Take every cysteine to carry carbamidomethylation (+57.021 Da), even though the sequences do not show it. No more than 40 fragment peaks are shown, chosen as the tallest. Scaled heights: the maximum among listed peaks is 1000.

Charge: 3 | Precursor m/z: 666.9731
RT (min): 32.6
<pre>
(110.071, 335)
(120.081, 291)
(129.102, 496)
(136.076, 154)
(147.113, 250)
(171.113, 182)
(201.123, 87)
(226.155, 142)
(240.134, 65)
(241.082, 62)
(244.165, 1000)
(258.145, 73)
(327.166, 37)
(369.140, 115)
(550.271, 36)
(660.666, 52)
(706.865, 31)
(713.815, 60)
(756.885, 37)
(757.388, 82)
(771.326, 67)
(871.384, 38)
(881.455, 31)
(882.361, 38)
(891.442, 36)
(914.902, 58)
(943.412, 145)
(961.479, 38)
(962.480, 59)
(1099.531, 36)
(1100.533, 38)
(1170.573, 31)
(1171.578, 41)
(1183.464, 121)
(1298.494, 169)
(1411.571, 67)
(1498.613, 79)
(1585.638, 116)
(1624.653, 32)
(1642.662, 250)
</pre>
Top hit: LGSSLDWDRACFTMDPK
Certainty: 0.90
Mods: only the fixed ones
Chemical formula: C86H131N23O28S2
Protein: Valine--tRNA ligase (VARS1, P26640)
Species: Homo sapiens
Measured neutral mass: 1997.897 Da
Order not fixed by the main ion series: S4-L5, W7-D15
Assigned peaks: 244.165 = y2 | 129.102 = y1-H2O | 120.081 = imm(F) | 147.113 = y1 | 171.113 = b2 | 943.412 = y16^2 | 226.155 = y2-H2O | 201.123 = SL internal | 258.145 = b3 | 771.326 = y12^2 | 240.134 = b3-H2O | 713.815 = y11^2 | 914.902 = y15^2 | 871.384 = y14^2 | 327.166 = b4-H2O

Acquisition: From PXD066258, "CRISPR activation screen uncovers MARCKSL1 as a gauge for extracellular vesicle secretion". The sample material stems from Homo sapiens. The study asks how cells balance plasma membrane budding and late endosome fusion in extracellular vesicle release, following up a CRISPRa screen that identified MARCKSL1 as a regulator of CD63 surface display. These runs are gel bands from TurboID proximity biotinylation pull-downs used to find MARCKSL1 interaction partners in human cells. Protease used: trypsin. Fragmentation | HCD.